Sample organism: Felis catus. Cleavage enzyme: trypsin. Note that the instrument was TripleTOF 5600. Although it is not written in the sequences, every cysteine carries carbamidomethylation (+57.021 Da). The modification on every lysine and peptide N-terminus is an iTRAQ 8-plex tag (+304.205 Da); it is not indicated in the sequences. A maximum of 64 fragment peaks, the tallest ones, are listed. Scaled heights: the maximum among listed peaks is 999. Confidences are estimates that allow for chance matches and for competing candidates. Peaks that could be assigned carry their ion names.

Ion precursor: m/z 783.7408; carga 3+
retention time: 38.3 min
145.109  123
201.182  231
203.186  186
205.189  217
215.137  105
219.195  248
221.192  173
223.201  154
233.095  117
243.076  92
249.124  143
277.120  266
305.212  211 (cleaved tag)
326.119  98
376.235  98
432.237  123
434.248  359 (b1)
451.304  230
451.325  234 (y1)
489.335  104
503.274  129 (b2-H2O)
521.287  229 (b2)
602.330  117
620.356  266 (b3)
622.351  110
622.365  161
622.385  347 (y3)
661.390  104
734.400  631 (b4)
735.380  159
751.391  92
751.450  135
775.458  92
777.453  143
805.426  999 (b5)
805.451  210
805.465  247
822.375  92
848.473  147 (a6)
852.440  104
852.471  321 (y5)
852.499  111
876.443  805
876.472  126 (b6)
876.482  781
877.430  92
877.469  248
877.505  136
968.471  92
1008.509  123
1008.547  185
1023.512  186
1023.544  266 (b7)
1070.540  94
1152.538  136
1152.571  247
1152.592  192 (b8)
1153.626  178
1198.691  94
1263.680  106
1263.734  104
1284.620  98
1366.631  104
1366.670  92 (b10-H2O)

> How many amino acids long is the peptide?
Length: 16 residues.

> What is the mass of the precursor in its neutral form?
Take the m/z, subtract 1.00728, multiply what remains by 3, and you get 2348.201 Da.

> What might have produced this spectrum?
ESVNAAFEMTLTEGNK 99%

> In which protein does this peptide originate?
Enoyl-CoA hydratase, mitochondrial (A0ABI7X9J1), residues 466 to 481.

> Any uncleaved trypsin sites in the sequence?
None were missed.

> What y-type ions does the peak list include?
y1, y3 and y5.

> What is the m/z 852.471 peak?
The peak at m/z 852.471 belongs to y5, i.e. the last 5 residues (TEGNK), charge 1+.